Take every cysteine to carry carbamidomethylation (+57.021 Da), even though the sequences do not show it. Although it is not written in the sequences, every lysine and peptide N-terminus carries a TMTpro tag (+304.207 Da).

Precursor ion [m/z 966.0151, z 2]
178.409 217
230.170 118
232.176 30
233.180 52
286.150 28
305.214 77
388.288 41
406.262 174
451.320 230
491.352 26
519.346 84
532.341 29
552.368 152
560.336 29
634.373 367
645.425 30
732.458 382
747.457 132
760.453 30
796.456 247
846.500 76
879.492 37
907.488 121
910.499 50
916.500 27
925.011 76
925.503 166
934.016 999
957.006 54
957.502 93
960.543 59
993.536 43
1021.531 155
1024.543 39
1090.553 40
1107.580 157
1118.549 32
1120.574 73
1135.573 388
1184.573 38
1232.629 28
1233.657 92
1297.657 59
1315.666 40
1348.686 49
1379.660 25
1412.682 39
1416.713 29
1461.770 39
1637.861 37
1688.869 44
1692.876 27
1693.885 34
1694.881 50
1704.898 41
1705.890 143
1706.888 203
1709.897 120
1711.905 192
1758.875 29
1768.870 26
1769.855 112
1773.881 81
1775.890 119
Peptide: TIDLCNNPM(ox)TK
Match probability: 99%
Molecular formula: C69[13C]14H141N17[15N]4O26S2
Precursor mass error: +0.4 ppm
Bond coverage: 10 of 10
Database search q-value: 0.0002
Protein: UDP-glucose:glycoprotein glucosyltransferase 1 (UGGT1, Q9NYU2)
Position in protein: 1489-1499
Species: Homo sapiens
Measured neutral mass: 1930.016 Da
Order not fixed by the main ion series: none
Labelled peaks:
934.016,prec-CH4SO++
1135.573,b7
732.458,y4-CH4SO
634.373,b3
796.456,y4
451.320,y1
406.262,b1
1107.580,a7
1021.531,b6
552.368,y2
747.457,b4
907.488,b5
957.502,prec-NH3++
1233.657,y8-CH4SO
519.346,b2
305.214,cleaved tag
846.500,y5-CH4SO
1120.574,y7-CH4SO
960.543,y6-CH4SO
1297.657,y8
957.006,prec-H2O++
910.499,y5
1348.686,y9-CH4SO
993.536,a6
1315.666,b9-CH4SO
1461.770,y10-CH4SO
1412.682,y9
1024.543,y6
1184.573,y7
879.492,a5
1118.549,b7-NH3
1416.713,b10-CH4SO
1232.629,b8
491.352,a2
1379.660,b9

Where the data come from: The sample derives from Homo sapiens. Recorded for this sample: strain: HCT116; material: cell lysate; extract: soluble fraction after 48-58 °C heat gradient; multiplexed treatments: water control, O-acetyl-ADP-ribose, ADP-ribose, nicotinamide, NAD, AMP (1 mM each). The peptides come from proteins digested with trypsin. Peptides were fragmented with HCD and the spectra were recorded on Orbitrap Fusion Lumos.